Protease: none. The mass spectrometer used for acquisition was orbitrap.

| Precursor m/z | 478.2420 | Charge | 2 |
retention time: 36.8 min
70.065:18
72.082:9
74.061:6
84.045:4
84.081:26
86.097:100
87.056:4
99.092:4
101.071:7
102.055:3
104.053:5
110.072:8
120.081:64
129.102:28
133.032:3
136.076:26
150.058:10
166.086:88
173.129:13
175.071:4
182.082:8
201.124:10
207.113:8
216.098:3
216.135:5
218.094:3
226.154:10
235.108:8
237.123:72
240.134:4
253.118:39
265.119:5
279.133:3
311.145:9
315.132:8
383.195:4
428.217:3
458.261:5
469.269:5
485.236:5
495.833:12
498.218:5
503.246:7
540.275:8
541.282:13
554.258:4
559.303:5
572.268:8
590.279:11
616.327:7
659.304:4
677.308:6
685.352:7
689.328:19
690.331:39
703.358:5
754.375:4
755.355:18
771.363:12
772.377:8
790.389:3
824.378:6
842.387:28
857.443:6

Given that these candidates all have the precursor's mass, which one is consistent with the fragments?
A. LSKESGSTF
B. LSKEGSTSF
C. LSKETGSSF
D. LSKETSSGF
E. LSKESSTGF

C
b and y ions matched: 7 for A, 9 for B, 11 for C, 8 for D and 7 for E.

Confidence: 99%
Annotated peaks: 74.061 Imm-T, 84.045 Imm-E-18, 84.081 Imm-K-17, 86.097 Imm-L/I, 102.055 Imm-E, 120.081 Imm-F, 166.086 y1, 173.129 a2, 175.071 int. SS, 201.124 b2, 216.135 int. SK, 235.108 y2-18, 253.118 y2, 458.261 b4, 498.218 y5, 559.303 b5, 616.327 b6, 685.352 b7-18, 703.358 b7, 755.355 y7, 772.377 b8-18, 790.389 b8, 824.378 y8-18, 842.387 y8